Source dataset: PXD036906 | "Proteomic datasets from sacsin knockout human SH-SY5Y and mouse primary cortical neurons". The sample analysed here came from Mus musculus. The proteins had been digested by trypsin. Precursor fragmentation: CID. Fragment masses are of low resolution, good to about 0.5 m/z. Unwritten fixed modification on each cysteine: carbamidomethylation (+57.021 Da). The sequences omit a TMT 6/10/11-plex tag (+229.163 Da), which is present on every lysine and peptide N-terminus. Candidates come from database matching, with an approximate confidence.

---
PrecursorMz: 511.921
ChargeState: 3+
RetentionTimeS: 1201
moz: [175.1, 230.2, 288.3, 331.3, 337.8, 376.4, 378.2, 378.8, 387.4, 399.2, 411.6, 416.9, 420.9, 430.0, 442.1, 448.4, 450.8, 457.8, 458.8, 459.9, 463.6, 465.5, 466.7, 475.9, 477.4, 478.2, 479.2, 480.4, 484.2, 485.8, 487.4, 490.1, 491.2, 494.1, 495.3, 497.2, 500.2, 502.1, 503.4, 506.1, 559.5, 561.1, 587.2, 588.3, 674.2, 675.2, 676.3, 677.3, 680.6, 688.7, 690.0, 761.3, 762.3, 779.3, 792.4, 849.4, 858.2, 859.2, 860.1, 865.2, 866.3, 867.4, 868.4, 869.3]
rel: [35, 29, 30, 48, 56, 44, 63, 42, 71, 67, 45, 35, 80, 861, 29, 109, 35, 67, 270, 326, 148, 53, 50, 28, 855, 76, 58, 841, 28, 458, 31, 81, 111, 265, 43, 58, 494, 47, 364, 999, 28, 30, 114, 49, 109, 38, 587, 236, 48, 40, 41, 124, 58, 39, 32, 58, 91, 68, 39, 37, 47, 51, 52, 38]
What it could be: {"GPEYPSSSTSHR": "very high"}
PTMs: only the fixed ones
Calculated mass: 1532.7422 Da
Matched intensity: 42%
Bonds covered: 7 of 11
Protein's organism: Mus musculus
Observed mass: 1532.741 Da
Order not shown by the fragments: G1-Y4, S10-H11
Identified fragments: 175.1 -> y1; 399.2 -> y3; 500.2 -> y4; 587.2 -> y5; 674.2 -> y6; 337.8 -> y6++; 761.3 -> y7; 858.2 -> y8; 430.0 -> y8++; 676.3 -> b4; 420.9 -> y8-H2O++; 506.1 -> parent-H2O+++; 588.3 -> y5 isotope; 675.2 -> y6 isotope; 677.3 -> b4 isotope; 762.3 -> y7 isotope